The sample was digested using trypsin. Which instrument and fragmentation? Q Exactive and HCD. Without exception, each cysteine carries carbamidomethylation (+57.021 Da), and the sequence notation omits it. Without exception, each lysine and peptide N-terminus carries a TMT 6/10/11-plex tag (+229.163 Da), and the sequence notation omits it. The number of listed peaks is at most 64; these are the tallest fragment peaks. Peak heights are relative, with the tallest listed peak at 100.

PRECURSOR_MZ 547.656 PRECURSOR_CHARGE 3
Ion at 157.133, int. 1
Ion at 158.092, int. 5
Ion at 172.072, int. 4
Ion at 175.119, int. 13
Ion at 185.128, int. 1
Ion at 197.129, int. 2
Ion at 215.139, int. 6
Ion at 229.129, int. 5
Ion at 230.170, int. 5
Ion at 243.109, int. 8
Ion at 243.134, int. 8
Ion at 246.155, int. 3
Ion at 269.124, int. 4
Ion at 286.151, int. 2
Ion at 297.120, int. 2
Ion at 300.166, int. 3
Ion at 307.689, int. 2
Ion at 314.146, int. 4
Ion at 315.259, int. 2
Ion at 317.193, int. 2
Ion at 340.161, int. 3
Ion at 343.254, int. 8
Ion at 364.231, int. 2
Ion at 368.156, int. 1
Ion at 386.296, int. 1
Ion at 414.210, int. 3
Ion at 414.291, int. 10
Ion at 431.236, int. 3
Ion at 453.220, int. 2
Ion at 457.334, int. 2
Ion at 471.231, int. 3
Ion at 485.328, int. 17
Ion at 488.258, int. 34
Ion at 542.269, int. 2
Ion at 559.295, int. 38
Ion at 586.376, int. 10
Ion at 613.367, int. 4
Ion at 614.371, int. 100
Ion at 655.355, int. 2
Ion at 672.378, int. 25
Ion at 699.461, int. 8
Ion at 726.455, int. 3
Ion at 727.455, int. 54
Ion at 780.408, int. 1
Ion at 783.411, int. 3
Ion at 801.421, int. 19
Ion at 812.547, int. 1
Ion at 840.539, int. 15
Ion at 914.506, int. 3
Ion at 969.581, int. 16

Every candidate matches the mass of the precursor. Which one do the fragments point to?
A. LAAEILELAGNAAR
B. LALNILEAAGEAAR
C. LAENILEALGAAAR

Best fit: A

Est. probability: 99%
Peak labels: [(157.13, "internal-LA-CO"), (158.09, "y1-NH3"), (172.07, "internal-GN"), (175.12, "y1"), (185.13, "internal-LA"), (215.14, "internal-EI-CO"), (229.13, "y2-NH3"), (230.17, "cleaved tag"), (243.11, "internal-AGN"), (243.13, "internal-EI"), (246.16, "y2"), (300.17, "y3-NH3"), (314.15, "internal-AGNA"), (315.26, "a1"), (317.19, "y3"), (343.25, "b1"), (386.30, "a2"), (414.21, "y4-NH3"), (414.29, "b2"), (431.24, "y4"), (457.33, "a3"), (471.23, "y5-NH3"), (485.33, "b3"), (488.26, "y5"), (542.27, "y6-NH3"), (559.30, "y6"), (586.38, "a4"), (614.37, "b4"), (655.36, "y7-NH3"), (672.38, "y7"), (699.46, "a5"), (727.46, "b5"), (783.41, "y8-H2O"), (801.42, "y8"), (812.55, "a6"), (840.54, "b6"), (914.51, "y9"), (969.58, "b7")]